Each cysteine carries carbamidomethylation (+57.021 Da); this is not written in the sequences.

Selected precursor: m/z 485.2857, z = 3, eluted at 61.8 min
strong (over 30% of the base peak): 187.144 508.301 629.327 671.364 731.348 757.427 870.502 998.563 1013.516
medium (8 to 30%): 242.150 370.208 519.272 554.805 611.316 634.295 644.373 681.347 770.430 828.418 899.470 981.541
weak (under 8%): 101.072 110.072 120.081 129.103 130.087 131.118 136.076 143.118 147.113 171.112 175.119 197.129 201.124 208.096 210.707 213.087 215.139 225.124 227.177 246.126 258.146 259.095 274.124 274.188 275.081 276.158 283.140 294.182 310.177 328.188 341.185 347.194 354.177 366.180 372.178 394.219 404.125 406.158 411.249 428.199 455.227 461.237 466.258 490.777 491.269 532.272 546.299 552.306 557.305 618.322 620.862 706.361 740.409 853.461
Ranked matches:
  TLLQQIKPANAEK	99%
Mods: none; Matched intensity: 50%; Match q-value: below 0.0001; Source protein: Rhoptry neck protein RON3 (BN1205_064400, V4YW47); Organism: Toxoplasma gondii
Ion assignments: imm Q 101.072 | y1-H2O 129.103 | y1-NH3 130.087 | y1 147.113 | a2 187.144 | b2-H2O 197.129 | b2 215.139 | int LL 227.177 | int LQ 242.150 | y2-H2O 258.146 | y2 276.158 | int PAN 283.140 | y3 347.194 | int PANA 354.177 | y7-H2O(2+) 370.208 | y4 461.237 | y9-H2O(2+) 490.777 | y9-NH3(2+) 491.269 | y5 532.272 | y10-H2O(2+) 554.805 | y6-H2O 611.316 | y6 629.327 | y7 757.427 | y8 870.502 | y9-NH3 981.541 | y9 998.563

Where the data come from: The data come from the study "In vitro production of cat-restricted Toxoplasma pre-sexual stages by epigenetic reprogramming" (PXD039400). Species listed for the study: Homo sapiens and Toxoplasma gondii RH. Sample conditions: strain: RH AP2XII-1 mAID / AP2XI-2 mAID; material: infected human foreskin fibroblast cells; genotype: AP2XII-1 and AP2XI-2 conditional double knockdown (auxin-inducible degron); treatment: indole-3-acetic acid (AP2 depletion); time: 48 h; medium: DMEM with 10% fetal bovine serum. The digesting enzyme was trypsin. The instrument in this experiment was Q Exactive HF.